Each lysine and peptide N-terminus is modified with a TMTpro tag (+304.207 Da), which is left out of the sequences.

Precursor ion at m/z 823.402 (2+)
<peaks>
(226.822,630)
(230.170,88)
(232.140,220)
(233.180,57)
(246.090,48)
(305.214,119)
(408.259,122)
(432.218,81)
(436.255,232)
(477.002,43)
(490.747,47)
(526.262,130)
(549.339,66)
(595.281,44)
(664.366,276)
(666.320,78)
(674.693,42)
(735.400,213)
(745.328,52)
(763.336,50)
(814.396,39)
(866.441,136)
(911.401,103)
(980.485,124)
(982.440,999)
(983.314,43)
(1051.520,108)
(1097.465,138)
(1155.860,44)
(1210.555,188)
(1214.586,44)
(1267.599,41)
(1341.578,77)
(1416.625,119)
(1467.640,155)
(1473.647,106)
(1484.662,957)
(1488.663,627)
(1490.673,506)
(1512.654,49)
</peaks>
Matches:
* MLDAMNAYAEGR [0.99]
Mods: only the fixed ones | Monoisotopic mass: 1644.7925 Da | Matched intensity: 47% | Taxon: Bdellovibrio bacteriovorus
Matched peaks:
<peaks>
(226.822,630) ?
(230.170,88) ?
(232.140,220) y2
(233.180,57) ?
(246.090,48) internal-MN
(305.214,119) whole tag
(408.259,122) a1
(432.218,81) y4
(436.255,232) b1
(477.002,43) ?
(490.747,47) ?
(526.262,130) ?
(549.339,66) b2
(595.281,44) y5
(664.366,276) b3
(666.320,78) y6
(674.693,42) ?
(735.400,213) b4
(745.328,52) ?
(763.336,50) y7-NH3
(814.396,39) prec-H2O++
(866.441,136) b5
(911.401,103) y8
(980.485,124) b6
(982.440,999) y9
(983.314,43) ?
(1051.520,108) b7
(1097.465,138) y10
(1155.860,44) ?
(1210.555,188) y11
(1214.586,44) b8
(1267.599,41) ?
(1341.578,77) ?
(1416.625,119) ?
(1467.640,155) ?
(1473.647,106) ?
(1484.662,957) ?
(1488.663,627) ?
(1490.673,506) ?
(1512.654,49) ?
</peaks>

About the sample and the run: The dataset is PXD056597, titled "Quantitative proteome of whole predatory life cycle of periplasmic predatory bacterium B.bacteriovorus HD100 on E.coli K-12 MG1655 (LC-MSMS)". Sample source (organism): Bdellovibrio bacteriovorus HD100. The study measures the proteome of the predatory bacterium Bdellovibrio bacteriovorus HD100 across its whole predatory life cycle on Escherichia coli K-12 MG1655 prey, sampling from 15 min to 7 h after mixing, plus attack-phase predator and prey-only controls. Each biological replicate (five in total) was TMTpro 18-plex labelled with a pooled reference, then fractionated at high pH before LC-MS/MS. Conditions of this sample: strain: HD100 and K-12 MG1655; material: cell pellet; genotype: wild type; medium: Ca/HEPES buffer. Digestion of the proteins employed trypsin. Spectra from Orbitrap Fusion Lumos.